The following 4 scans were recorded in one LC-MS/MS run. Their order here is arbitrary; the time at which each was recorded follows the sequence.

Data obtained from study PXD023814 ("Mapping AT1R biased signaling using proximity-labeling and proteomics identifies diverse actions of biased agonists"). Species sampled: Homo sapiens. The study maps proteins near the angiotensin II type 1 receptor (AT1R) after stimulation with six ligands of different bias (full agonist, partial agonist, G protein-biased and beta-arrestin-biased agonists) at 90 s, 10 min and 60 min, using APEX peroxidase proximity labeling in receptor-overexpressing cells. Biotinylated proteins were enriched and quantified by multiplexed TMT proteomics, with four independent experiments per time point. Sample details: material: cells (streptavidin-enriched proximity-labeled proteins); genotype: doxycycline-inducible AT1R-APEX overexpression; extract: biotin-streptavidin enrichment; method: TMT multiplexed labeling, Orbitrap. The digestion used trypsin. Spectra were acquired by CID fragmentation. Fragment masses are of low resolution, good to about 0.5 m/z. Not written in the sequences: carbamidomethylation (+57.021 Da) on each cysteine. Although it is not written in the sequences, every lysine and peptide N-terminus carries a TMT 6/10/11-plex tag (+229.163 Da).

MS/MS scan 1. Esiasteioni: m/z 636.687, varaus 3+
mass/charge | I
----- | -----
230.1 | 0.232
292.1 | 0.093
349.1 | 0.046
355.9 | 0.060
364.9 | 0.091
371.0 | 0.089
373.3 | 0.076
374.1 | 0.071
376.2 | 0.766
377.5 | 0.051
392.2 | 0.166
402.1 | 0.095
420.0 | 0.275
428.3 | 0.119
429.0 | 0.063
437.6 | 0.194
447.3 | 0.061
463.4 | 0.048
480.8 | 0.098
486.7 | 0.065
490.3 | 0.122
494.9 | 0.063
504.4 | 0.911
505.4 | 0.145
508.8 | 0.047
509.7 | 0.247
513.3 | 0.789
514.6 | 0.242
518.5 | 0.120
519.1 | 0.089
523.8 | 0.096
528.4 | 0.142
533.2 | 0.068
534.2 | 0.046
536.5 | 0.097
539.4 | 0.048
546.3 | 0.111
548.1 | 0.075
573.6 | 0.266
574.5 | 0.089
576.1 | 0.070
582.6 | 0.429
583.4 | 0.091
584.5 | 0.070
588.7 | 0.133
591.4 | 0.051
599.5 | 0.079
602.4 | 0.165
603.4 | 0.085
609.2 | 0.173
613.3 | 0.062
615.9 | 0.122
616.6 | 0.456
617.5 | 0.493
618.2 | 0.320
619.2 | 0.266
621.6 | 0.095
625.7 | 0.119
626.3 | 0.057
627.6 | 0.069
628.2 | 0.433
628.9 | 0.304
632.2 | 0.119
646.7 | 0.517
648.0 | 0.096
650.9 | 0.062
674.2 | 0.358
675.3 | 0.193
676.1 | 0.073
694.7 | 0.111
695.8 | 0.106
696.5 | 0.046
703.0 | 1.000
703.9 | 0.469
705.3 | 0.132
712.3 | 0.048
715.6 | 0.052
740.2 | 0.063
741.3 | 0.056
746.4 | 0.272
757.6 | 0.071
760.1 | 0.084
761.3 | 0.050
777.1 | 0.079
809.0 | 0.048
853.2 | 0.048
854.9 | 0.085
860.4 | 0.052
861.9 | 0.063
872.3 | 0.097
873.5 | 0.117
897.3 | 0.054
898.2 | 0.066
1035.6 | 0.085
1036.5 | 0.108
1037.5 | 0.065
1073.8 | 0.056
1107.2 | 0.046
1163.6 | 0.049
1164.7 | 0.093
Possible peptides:
* DSLEPTYQQLQK (very high, 99%)
Fragment annotation: 376.2 [y1] | 504.4 [y2] | 617.5 [y3] | 873.5 [y5] | 1036.5 [y6] | 519.1 [y6 2+] | 674.2 [b4] | 872.3 [b6] | 1035.6 [b7] | 518.5 [b7 2+] | 1163.6 [b8] | 582.6 [b8 2+] | 646.7 [b9 2+] | 703.0 [b10 2+] | 505.4 [y2 iso1] | 675.3 [b4 iso1] | 1037.5 [y6 iso1]
tR = 26.2 min

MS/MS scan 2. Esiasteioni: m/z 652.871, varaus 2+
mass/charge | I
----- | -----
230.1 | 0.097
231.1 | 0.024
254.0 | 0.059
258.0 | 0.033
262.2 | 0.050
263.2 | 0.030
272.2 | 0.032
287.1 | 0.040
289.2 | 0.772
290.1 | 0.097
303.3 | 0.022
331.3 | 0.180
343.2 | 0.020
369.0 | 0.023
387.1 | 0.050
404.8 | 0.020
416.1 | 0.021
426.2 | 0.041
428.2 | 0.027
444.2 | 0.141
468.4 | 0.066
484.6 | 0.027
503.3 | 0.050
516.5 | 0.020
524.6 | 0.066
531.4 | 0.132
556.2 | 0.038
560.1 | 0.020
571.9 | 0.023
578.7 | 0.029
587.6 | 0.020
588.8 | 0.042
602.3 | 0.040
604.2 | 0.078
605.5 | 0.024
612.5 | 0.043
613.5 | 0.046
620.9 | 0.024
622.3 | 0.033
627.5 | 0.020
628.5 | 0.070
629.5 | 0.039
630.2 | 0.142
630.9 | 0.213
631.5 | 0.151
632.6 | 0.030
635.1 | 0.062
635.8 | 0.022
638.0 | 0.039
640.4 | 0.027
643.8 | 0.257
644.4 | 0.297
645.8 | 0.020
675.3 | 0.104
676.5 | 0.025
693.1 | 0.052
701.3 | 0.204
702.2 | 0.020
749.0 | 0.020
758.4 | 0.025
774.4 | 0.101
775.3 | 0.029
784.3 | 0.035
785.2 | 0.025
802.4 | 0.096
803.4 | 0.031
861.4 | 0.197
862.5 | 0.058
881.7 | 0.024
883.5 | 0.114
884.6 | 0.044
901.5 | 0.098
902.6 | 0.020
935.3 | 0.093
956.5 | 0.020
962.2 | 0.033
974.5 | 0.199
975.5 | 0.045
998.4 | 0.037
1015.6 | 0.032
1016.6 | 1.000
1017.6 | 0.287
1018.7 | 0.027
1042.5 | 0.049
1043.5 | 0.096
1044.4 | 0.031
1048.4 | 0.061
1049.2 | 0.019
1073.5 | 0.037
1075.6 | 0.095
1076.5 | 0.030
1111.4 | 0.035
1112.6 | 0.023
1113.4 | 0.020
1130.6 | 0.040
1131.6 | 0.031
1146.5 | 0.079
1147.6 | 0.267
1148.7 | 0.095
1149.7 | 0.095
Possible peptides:
* TISVATVDGGR (very high, 99%)
Fragment annotation: 289.2 [y3] | 604.2 [y6] | 675.3 [y7] | 774.4 [y8] | 861.4 [y9] | 974.5 [y10] | 331.3 [b1] | 444.2 [b2] | 531.4 [b3] | 630.2 [b4] | 701.3 [b5] | 802.4 [b6] | 901.5 [b7] | 1016.6 [b8] | 1073.5 [b9] | 1130.6 [b10] | 387.1 [y4-NH3] | 956.5 [y10-H2O] | 426.2 [b2-H2O] | 612.5 [b4-H2O] | 883.5 [b7-H2O] | 303.3 [a1] | 602.3 [a4] | 643.8 [p-H2O 2+] | 676.5 [y7 iso1] | 702.2 [b5 iso1] | 775.3 [y8 iso1] | 803.4 [b6 iso1] | 862.5 [y9 iso1] | 884.6 [b7-H2O iso1] | 902.6 [b7 iso1] | 975.5 [y10 iso1] | 1017.6 [b8 iso1] | 1131.6 [b10 iso1]
tR = 12.4 min

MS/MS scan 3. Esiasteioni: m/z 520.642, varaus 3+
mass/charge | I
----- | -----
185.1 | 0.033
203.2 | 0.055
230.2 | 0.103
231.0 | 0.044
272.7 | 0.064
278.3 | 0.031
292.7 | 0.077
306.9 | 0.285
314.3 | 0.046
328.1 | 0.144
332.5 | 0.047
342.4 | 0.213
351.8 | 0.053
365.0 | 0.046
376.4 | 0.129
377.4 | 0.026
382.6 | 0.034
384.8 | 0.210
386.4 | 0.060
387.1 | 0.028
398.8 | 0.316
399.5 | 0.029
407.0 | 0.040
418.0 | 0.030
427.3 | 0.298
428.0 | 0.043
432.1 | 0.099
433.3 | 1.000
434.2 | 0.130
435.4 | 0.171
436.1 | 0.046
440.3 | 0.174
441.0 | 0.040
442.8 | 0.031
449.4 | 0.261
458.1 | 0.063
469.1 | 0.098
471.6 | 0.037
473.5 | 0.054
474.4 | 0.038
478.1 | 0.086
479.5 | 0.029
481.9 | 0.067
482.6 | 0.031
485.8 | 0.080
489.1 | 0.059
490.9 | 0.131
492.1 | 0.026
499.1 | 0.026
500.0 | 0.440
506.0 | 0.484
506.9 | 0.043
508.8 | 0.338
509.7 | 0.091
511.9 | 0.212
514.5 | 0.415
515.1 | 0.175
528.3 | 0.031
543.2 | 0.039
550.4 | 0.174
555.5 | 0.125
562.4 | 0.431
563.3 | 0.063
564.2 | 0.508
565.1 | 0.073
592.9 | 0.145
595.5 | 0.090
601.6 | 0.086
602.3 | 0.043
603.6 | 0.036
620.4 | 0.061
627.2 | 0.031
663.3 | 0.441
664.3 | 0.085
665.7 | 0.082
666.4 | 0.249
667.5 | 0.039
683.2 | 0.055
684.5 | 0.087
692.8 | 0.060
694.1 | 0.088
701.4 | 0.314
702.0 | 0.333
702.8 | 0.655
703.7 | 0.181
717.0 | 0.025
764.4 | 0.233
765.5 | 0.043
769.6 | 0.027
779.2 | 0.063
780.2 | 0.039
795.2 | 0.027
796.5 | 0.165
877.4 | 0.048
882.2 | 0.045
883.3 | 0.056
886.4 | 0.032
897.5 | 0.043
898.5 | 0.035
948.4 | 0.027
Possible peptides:
* RPEAITTEGK (very high, 99%)
Fragment annotation: 376.4 [y1] | 433.3 [y2] | 562.4 [y3] | 663.3 [y4] | 764.4 [y5] | 877.4 [y6] | 386.4 [b1] | 306.9 [b3 2+] | 342.4 [b4 2+] | 796.5 [b5] | 398.8 [b5 2+] | 897.5 [b6] | 449.4 [b6 2+] | 500.0 [b7 2+] | 564.2 [b8 2+] | 592.9 [b9 2+] | 666.4 [b4-NH3] | 440.3 [b6-H2O 2+] | 490.9 [b7-H2O 2+] | 555.5 [b8-H2O 2+] | 377.4 [y1 iso1] | 434.2 [y2 iso1] | 563.3 [y3 iso1] | 664.3 [y4 iso1] | 667.5 [b4-NH3 iso1] | 765.5 [y5 iso1]
tR = 7.1 min

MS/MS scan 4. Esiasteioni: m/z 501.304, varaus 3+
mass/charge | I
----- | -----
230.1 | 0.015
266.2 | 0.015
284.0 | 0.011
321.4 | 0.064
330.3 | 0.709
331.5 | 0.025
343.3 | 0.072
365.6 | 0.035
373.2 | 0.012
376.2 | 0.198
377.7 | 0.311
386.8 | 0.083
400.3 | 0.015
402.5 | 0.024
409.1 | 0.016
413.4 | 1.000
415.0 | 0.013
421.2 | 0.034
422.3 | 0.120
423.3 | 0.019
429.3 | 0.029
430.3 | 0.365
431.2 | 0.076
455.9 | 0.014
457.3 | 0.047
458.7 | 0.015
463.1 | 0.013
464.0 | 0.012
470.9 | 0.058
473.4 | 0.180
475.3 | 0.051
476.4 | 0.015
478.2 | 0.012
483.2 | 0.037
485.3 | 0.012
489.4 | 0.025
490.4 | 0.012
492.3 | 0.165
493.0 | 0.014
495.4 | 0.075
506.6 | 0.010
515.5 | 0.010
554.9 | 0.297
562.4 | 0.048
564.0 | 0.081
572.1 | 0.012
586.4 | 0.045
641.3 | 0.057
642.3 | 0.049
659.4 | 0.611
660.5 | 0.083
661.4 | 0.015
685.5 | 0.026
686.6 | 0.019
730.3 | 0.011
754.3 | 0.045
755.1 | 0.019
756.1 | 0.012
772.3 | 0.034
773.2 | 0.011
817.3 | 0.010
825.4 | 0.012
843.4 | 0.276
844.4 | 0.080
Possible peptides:
* EGAVVSAPSVK (very high, 99%)
Fragment annotation: 376.2 [y1] | 475.3 [y2] | 562.4 [y3] | 659.4 [y4] | 330.3 [y4 2+] | 365.6 [y5 2+] | 586.4 [b4] | 685.5 [b5] | 343.3 [b5 2+] | 772.3 [b6] | 386.8 [b6 2+] | 843.4 [b7] | 422.3 [b7 2+] | 470.9 [b8 2+] | 564.0 [b10 2+] | 457.3 [y2-H2O] | 641.3 [y4-H2O] | 754.3 [b6-H2O] | 377.7 [b6-H2O 2+] | 413.4 [b7-H2O 2+] | 554.9 [b10-H2O 2+] | 476.4 [y2 iso1] | 660.5 [y4 iso1] | 755.1 [b6-H2O iso1] | 773.2 [b6 iso1] | 844.4 [b7 iso1]
tR = 15.2 min